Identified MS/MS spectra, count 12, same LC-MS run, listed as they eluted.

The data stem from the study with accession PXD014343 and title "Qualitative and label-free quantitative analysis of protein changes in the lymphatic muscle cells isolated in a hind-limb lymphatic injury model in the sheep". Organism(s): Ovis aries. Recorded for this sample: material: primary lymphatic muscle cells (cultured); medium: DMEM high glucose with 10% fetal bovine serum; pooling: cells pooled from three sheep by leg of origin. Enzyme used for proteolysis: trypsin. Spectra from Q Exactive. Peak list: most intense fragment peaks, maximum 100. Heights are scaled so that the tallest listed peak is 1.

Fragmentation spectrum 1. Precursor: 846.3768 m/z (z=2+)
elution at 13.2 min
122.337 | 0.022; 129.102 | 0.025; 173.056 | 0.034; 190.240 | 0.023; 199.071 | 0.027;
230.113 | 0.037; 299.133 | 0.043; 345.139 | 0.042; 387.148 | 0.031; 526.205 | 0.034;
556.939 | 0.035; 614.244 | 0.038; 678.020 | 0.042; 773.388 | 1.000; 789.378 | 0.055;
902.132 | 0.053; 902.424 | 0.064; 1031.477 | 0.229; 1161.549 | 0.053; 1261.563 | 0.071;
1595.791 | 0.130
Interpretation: DGATSTQEEPGGGAASTR (90%)
Residues whose order the peaks leave open: D1-G2, A3-T4, S5-Q7, P10-R18
What each peak is: 773.388 y9, 902.424 y10, 1031.477 y11, 173.056 b2, 345.139 b4, 230.113 int. TQ, 387.148 int. QEE

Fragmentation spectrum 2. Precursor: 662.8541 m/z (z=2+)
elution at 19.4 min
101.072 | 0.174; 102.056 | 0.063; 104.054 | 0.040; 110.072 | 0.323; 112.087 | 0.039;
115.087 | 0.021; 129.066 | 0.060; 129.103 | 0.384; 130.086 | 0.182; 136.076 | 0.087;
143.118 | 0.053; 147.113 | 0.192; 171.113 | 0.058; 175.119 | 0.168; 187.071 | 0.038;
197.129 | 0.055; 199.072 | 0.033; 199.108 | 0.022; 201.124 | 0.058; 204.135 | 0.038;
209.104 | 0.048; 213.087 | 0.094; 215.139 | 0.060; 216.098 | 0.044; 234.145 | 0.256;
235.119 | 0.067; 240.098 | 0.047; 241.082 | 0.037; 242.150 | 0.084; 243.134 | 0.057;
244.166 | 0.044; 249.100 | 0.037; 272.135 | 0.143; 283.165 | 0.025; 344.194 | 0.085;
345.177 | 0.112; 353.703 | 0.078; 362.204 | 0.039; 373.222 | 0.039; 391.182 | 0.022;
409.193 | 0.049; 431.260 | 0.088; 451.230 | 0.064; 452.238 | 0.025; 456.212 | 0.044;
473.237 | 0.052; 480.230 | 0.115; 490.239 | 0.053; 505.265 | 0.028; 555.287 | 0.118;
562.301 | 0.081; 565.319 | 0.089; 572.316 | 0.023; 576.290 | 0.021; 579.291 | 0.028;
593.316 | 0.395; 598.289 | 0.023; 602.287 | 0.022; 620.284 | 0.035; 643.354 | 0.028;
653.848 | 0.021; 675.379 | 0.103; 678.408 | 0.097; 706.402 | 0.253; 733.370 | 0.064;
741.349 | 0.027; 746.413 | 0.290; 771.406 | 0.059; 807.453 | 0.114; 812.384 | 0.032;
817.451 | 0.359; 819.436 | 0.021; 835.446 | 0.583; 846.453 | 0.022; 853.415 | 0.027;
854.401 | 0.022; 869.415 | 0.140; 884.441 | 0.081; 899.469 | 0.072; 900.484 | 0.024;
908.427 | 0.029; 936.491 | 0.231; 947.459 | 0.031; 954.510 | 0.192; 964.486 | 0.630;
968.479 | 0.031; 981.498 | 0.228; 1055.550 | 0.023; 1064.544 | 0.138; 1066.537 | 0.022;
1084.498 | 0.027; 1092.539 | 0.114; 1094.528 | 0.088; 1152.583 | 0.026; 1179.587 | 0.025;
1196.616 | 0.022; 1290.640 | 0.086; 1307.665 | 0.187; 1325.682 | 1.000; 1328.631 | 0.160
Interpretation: ELQHAALGSAATR (99%)
Residues whose order the peaks leave open: E1-L2, S9-T12
What each peak is: 175.119 y1, 505.265 y5, 562.301 y6, 675.379 y7, 746.413 y8, 817.451 y9, 954.510 y10, 243.134 b2, 579.291 b5, 936.491 y10-18, 1064.544 y11-18, 490.239 b4-18, 102.056 a1, 215.139 a2, 653.848 prec-18^2+, 216.098 int. GSA, 242.150 int. ALG, 101.072 Q immonium, 110.072 H immonium, 112.087 R-17 immonium

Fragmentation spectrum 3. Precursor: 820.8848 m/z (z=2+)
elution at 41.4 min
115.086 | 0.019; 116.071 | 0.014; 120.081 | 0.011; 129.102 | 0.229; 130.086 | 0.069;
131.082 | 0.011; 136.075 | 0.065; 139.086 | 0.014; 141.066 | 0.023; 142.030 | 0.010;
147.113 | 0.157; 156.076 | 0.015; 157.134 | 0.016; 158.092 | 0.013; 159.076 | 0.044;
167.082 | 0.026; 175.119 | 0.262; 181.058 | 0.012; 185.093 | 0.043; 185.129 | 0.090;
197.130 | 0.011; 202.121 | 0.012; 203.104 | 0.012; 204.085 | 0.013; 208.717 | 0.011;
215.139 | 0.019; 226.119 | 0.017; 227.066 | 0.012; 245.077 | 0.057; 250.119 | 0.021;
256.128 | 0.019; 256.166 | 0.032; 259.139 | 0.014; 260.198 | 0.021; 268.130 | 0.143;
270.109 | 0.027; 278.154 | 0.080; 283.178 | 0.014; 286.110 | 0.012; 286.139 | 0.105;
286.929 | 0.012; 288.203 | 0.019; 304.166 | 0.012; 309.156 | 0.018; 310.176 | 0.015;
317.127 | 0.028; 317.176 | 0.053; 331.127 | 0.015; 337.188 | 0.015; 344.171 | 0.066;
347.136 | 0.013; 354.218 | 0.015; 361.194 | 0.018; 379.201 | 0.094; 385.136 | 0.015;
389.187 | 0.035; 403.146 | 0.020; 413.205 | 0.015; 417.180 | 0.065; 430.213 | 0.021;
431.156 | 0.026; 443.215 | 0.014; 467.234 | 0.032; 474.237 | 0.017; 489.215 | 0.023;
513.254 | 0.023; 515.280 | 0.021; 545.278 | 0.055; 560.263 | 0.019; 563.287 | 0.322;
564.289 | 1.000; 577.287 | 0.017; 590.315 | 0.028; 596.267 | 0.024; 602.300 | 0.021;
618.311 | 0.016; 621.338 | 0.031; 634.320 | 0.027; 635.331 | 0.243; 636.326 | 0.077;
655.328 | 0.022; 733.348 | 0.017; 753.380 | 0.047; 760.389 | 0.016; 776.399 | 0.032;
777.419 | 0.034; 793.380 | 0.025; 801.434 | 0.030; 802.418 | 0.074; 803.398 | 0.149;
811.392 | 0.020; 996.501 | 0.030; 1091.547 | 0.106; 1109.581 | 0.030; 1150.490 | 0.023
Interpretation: GTEDELDKYSENLK (90%)
Residues whose order the peaks leave open: G1-T2, E3-D4, D7-K8, S10-N12
What each peak is: 147.113 y1, 260.198 y2, 590.315 y5, 753.380 y6, 996.501 y8, 1109.581 y9, 159.076 b2, 403.146 b4, 129.102 y1-18, 130.086 y1-17, 141.066 b2-18, 270.109 b3-18, 385.136 b4-18, 131.082 a2, 136.075 Y immonium

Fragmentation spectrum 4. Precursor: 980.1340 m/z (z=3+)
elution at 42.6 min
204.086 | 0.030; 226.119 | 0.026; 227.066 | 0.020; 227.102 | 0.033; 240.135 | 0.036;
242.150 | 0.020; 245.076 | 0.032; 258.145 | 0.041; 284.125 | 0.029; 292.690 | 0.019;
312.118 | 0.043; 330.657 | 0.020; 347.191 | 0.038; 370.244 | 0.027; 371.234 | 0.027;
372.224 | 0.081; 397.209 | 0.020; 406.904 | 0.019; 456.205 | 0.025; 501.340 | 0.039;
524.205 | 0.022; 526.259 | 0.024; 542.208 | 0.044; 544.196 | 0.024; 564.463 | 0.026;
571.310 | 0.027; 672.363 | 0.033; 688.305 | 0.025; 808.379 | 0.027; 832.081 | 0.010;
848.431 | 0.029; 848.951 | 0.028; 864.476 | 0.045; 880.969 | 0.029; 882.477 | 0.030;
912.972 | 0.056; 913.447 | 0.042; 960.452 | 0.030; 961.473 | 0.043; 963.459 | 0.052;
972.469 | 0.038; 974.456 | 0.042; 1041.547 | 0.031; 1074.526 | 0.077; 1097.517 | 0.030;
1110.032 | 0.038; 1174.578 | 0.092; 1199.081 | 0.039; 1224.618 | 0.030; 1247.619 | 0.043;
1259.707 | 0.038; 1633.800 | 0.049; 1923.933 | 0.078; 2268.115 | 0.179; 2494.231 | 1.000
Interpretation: EAEDPEGEEKEGATLEGERPLPVEAEK (90%)
Residues whose order the peaks leave open: E1-D4, G7-E8, E9-K10, E11-R19, P20-L21, P22-E24, A25-K27
What each peak is: 347.191 y3, 672.363 y6, 882.477 y8, 912.972 y17^2+, 1041.547 y19^2+, 2268.115 y21, 1199.081 y22^2+, 2494.231 y23, 1247.619 y23^2+, 542.208 b5, 258.145 y2-18, 864.476 y8-18, 312.118 b3-18, 524.205 b5-18, 974.456 prec-17^3+, 227.066 int. ED-18, 227.102 int. PE, 245.076 int. ED, 284.125 int. PEG, 397.209 int. PVEA

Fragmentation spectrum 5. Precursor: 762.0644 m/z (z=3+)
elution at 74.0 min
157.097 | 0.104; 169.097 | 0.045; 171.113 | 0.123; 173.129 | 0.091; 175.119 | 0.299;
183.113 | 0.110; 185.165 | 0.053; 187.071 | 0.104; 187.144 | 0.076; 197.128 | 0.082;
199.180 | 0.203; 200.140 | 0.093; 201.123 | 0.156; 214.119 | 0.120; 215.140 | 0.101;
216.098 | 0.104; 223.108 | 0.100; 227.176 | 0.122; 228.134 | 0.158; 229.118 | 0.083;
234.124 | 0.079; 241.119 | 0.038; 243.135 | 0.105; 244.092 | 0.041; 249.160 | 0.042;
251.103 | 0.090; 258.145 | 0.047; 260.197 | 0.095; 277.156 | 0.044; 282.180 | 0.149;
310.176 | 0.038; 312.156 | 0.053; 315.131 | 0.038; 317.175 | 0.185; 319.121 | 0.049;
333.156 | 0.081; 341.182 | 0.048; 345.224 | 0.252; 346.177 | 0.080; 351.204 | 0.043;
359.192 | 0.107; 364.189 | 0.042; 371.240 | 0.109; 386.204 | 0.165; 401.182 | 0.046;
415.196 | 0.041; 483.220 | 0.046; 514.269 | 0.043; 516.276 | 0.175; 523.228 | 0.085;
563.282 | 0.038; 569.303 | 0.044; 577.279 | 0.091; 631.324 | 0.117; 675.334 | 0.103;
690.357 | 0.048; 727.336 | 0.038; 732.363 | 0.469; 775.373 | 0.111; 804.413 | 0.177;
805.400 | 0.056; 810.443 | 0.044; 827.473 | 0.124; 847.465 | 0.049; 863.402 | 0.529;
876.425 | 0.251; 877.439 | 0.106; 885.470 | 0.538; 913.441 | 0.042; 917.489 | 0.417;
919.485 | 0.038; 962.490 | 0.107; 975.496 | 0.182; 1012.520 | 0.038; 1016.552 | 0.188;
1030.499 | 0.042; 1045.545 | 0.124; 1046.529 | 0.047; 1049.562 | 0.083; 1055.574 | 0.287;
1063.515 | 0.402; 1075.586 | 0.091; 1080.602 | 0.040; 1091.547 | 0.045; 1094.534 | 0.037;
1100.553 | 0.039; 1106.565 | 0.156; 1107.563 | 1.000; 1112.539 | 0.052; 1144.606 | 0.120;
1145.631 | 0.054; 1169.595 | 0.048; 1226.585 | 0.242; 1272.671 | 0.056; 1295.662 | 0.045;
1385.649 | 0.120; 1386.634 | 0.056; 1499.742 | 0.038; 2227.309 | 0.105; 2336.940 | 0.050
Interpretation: VASQVDGGAQVQQVLNIEC[Carbamidomethyl]LR (90%)
Residues whose order the peaks leave open: V1-A2, V5-Q10, E18-L20
What each peak is: 175.119 y1, 577.279 y4, 690.357 y5, 804.413 y6, 917.489 y7, 1016.552 y8, 1144.606 y9, 1272.671 y10, 171.113 b2, 258.145 b3, 386.204 b4, 913.441 b10, 1012.520 b11

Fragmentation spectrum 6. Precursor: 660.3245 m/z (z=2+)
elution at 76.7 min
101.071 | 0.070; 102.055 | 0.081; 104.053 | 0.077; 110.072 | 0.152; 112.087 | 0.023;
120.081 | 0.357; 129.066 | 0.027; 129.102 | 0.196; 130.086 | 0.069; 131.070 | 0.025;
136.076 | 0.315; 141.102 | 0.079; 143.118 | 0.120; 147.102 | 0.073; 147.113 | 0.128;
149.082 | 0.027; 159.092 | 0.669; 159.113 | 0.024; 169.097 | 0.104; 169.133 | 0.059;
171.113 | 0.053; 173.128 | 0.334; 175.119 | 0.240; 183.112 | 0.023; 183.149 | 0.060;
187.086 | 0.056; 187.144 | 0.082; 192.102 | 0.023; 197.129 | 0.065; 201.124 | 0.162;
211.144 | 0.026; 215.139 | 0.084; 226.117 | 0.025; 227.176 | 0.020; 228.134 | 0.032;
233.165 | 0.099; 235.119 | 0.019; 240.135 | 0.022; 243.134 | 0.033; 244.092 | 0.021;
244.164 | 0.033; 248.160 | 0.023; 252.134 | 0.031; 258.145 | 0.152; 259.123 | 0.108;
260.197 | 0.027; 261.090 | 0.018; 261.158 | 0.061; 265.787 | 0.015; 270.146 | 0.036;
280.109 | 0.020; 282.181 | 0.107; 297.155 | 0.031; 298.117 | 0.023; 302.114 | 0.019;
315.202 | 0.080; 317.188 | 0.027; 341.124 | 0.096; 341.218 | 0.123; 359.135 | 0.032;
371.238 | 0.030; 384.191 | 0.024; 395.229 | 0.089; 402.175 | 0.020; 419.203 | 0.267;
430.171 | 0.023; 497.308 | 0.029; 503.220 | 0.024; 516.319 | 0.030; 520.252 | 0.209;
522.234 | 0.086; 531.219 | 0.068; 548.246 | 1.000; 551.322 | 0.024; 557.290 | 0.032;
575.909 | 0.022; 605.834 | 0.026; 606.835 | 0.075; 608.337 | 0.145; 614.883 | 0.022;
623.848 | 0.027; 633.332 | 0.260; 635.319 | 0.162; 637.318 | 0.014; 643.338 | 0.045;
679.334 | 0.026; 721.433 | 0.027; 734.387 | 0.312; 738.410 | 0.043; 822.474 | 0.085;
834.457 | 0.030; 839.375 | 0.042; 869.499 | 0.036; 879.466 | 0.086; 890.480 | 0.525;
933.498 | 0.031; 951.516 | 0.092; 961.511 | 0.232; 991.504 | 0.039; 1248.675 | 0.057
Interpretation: GDWAGVVLSMER (99%)
Residues whose order the peaks leave open: G1-W3, G5-V6, S9-E11
What each peak is: 175.119 y1, 522.234 y4, 635.319 y5, 734.387 y6, 890.480 y8, 961.511 y9, 359.135 b3, 430.171 b4, 341.124 b3-18, 402.175 a4, 228.134 int. AGV, 102.055 E immonium, 104.053 M immonium, 112.087 R-17 immonium, 159.092 W immonium

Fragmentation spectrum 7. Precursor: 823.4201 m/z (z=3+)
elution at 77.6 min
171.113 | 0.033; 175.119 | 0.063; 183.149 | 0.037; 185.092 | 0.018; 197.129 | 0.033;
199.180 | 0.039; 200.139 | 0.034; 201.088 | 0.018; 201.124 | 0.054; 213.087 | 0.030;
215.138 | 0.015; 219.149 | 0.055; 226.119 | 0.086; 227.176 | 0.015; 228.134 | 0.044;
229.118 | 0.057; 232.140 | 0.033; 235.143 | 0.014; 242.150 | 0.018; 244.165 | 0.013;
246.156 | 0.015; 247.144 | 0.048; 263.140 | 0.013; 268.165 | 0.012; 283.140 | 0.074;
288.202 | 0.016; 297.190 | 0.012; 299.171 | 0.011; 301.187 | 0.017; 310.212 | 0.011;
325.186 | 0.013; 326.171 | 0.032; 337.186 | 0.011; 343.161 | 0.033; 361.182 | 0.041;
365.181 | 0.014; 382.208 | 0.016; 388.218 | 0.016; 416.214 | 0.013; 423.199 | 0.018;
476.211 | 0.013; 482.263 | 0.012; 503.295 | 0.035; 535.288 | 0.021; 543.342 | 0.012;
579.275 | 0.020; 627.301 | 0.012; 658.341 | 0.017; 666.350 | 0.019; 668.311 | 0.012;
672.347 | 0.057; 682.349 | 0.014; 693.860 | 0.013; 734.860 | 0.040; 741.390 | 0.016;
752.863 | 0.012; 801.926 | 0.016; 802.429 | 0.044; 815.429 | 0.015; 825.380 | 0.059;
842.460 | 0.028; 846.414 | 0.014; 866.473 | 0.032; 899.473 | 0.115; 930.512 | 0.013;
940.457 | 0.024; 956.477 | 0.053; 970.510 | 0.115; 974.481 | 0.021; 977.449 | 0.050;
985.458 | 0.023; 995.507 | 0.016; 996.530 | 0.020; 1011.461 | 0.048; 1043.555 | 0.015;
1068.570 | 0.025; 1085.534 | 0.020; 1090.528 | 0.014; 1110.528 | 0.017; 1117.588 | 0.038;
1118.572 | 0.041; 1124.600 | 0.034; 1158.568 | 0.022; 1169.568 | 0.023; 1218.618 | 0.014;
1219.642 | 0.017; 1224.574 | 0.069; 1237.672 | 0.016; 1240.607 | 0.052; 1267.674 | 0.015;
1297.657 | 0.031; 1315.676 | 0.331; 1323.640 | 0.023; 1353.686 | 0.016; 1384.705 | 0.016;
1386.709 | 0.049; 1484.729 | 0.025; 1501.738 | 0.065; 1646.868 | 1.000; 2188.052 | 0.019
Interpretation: GPQVSSALNLDAPTFAGGLHFSGPK (99%)
Residues whose order the peaks leave open: G1-Q3, S5-A7, L8-L10, G18-L19, P24-K25
What each peak is: 244.165 y2, 301.187 y3, 388.218 y4, 535.288 y5, 672.347 y6, 842.460 y8, 899.473 y9, 970.510 y10, 1117.588 y11, 1218.618 y12, 1315.676 y13, 658.341 y13^2+, 1386.709 y14, 693.860 y14^2+, 1501.738 y15, 283.140 b3, 382.208 b4, 627.301 b7, 1297.657 y13-18, 1484.729 y15-17, 365.181 b4-17, 228.134 int. GGL, 299.171 int. ALN, 325.186 int. PQV, 343.161 int. NLD

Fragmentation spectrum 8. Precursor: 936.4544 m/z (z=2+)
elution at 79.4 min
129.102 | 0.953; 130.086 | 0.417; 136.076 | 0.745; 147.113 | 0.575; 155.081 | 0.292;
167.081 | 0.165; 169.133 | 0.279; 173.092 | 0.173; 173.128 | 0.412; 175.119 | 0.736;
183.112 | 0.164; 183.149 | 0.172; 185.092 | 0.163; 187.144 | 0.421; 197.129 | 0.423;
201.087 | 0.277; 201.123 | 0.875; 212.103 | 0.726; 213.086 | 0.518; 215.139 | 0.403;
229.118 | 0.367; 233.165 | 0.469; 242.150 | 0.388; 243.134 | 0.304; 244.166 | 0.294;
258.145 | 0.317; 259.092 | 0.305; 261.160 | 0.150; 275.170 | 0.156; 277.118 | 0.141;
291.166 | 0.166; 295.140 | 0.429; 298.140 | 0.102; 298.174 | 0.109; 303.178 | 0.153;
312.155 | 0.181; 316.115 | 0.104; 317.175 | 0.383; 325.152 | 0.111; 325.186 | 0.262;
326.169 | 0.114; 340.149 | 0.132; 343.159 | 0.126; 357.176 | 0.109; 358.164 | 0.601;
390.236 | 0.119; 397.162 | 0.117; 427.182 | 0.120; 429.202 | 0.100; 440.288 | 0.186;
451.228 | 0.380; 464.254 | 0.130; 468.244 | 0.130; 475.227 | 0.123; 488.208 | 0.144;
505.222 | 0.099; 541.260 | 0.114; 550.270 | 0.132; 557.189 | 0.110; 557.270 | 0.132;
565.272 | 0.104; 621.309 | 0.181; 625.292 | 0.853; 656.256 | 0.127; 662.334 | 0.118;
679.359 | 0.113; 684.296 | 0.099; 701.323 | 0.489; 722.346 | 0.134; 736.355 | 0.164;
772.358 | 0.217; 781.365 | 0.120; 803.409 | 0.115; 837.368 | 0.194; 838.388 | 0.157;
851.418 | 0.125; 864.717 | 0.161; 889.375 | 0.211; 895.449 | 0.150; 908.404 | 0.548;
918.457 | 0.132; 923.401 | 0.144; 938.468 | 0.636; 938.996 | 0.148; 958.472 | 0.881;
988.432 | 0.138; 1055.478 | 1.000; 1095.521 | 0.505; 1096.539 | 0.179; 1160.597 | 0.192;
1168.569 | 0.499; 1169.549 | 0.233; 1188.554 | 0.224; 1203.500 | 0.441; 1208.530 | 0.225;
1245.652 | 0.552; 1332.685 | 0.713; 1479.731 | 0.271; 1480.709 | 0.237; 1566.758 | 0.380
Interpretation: LFPNTMLFASEAC[Carbamidomethyl]VGSK (99%)
Residues whose order the peaks leave open: L1-F2, P3-M6, S10-E11, G15-S16
What each peak is: 147.113 y1, 291.166 y3, 390.236 y4, 550.270 y5, 621.309 y6, 837.368 y8, 908.404 y9, 1055.478 y10, 1168.569 y11, 261.160 b2, 129.102 y1-18, 130.086 y1-17, 233.165 a2

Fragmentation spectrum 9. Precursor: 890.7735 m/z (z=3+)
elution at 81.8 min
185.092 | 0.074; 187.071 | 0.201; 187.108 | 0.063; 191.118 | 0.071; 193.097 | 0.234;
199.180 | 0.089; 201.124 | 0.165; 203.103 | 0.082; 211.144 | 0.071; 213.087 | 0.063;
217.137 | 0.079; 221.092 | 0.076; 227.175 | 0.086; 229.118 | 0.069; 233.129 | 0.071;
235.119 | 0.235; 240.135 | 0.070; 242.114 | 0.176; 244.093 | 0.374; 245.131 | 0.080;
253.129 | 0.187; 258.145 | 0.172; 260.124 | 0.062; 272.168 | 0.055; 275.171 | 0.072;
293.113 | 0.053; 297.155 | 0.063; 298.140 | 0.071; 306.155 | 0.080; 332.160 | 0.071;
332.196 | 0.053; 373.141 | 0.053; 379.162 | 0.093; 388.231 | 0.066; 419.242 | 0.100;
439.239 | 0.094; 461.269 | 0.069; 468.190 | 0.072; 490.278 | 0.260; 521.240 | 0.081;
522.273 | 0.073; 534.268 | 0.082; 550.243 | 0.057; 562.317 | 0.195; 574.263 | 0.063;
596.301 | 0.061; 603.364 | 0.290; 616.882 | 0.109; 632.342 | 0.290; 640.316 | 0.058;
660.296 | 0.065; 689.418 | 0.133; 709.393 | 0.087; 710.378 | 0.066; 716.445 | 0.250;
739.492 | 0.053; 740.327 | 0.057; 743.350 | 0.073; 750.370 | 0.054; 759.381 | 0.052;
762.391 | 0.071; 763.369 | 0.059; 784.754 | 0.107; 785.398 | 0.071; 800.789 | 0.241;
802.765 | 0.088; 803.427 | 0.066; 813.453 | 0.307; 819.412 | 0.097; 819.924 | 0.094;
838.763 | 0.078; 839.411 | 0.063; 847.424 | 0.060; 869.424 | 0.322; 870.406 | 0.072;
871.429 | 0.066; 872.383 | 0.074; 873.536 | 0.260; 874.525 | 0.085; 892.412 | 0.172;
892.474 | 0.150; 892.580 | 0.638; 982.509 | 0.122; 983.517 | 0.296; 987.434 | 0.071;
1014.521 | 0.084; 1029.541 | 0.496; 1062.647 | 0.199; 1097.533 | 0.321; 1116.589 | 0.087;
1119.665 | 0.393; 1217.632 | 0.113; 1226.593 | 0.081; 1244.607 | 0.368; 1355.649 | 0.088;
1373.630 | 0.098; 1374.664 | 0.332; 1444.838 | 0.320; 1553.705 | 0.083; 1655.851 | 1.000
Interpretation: SLQDEGQSAVPPLMTSPEAVVAMGQK (90%)
Residues whose order the peaks leave open: S1-L2, Q3-V10, P11-M14, P17-V21, A22-M23, Q25-K26
What each peak is: 275.171 y2, 332.196 y3, 534.268 y5, 1029.541 y10, 1116.589 y11, 1217.632 y12, 1655.851 y16, 201.124 b2, 258.145 y2-17, 819.412 y16-18^2+, 819.924 y16-17^2+, 1226.593 y24-18^2+, 740.327 b7-18
Probable co-eluting peptide: DAGYEFDIC[Carbamidomethyl]FTSVQK [z=2] - 187.071 b2, 244.093 b3, 461.269 y4, 562.317 y5, 709.393 y6, 869.424 y7, 982.509 y8, 1097.533 y9, 1244.607 y10

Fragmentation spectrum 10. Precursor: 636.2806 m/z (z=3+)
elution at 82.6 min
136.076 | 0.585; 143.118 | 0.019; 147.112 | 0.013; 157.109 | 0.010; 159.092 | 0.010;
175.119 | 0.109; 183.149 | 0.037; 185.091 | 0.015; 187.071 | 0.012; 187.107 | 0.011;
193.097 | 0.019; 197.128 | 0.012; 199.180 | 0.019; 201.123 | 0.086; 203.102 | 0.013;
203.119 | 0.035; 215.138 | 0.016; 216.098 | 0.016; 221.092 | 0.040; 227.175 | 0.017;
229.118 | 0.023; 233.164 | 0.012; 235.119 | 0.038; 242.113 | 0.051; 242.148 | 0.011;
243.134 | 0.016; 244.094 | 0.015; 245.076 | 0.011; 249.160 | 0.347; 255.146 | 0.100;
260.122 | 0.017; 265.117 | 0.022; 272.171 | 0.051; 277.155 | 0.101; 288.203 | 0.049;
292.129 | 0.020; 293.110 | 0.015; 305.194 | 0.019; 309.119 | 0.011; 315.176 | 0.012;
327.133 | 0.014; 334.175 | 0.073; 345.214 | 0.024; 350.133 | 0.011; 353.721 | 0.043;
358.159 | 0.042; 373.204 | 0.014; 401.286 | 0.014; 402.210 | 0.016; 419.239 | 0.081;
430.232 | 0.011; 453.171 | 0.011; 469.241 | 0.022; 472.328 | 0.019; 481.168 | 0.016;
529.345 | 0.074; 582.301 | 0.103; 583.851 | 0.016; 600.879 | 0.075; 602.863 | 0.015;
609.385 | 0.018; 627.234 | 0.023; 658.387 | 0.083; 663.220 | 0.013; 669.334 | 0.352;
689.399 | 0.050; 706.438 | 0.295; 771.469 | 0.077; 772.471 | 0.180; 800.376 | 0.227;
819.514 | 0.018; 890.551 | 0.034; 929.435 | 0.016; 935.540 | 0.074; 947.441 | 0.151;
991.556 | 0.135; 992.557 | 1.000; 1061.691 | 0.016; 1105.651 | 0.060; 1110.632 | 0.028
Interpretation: ESQGNESDLFMSYFPR (90%)
Residues whose order the peaks leave open: E1-L9
What each peak is: 175.119 y1, 272.171 y2, 419.239 y3, 582.301 y4, 669.334 y5, 800.376 y6, 947.441 y7, 157.109 y1-18, 255.146 y2-17, 402.210 y3-17, 929.435 y7-18, 327.133 b3-18, 627.234 b6-18, 136.076 Y immonium

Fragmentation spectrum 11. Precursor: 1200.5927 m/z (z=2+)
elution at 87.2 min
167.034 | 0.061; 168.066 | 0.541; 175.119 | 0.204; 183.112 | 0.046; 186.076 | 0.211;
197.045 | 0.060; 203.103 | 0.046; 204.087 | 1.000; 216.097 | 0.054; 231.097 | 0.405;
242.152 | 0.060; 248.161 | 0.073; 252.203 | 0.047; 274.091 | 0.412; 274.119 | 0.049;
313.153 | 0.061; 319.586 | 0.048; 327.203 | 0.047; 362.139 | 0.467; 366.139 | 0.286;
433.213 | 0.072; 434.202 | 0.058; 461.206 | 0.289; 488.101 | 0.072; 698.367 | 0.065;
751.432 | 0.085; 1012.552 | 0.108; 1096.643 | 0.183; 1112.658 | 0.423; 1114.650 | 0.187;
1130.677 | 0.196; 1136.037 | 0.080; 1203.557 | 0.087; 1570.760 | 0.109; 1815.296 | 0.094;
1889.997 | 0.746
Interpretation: TEMVIQQNTDEVNFYNILTK (90%)
Residues whose order the peaks leave open: T1-E2, I5-Q7, N8-V12, N13-F14, Y15-L18, T19-K20
What each peak is: 248.161 y2, 751.432 y6, 1012.552 y8, 1570.760 y13, 231.097 b2, 362.139 b3, 461.206 b4, 203.103 a2, 433.213 a4

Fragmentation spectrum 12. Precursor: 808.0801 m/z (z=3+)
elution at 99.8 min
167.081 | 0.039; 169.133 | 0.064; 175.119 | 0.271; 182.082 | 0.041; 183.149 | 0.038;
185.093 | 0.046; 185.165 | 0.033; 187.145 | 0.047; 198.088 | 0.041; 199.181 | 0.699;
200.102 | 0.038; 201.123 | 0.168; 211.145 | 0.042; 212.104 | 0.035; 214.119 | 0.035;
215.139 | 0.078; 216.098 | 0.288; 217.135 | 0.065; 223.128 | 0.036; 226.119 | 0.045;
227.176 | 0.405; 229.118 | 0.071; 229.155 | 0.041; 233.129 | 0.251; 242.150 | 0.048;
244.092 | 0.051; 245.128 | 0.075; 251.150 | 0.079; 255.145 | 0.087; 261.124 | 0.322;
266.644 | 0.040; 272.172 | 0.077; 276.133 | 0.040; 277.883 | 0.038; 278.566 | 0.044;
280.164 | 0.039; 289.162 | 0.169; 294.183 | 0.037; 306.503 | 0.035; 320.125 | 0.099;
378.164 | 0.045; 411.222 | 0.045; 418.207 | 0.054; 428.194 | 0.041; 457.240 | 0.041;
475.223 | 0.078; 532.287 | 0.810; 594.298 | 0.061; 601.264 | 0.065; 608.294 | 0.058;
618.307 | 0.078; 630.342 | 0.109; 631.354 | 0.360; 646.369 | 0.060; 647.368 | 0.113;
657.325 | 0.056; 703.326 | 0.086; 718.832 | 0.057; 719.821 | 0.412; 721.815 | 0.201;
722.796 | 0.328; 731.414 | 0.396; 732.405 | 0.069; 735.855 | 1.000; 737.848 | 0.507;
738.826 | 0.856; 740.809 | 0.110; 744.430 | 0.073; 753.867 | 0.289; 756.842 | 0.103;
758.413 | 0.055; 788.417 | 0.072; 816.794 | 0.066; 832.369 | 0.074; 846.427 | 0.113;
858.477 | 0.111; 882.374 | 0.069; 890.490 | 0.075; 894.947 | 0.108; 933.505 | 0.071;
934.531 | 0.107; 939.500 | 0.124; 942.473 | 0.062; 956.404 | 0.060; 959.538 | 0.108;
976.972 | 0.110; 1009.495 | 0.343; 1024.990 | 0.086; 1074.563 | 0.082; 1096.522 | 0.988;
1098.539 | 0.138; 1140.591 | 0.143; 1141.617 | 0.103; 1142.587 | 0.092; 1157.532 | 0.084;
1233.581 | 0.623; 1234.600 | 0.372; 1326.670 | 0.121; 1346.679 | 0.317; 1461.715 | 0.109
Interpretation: LIFPYVDLDLHSYDLSIENR (99%)
Residues whose order the peaks leave open: P4-Y5, V6-L8, L15-I17
What each peak is: 175.119 y1, 289.162 y2, 418.207 y3, 731.414 y6, 846.427 y7, 1009.495 y8, 1096.522 y9, 1233.581 y10, 1346.679 y11, 1461.715 y12, 894.947 y15^2+, 1024.990 y17^2+, 1098.539 y18^2+, 227.176 b2, 608.294 y10-18^2+, 199.181 a2, 378.164 int. YVD, 475.223 int. PYVD, 703.326 int. PYVDLD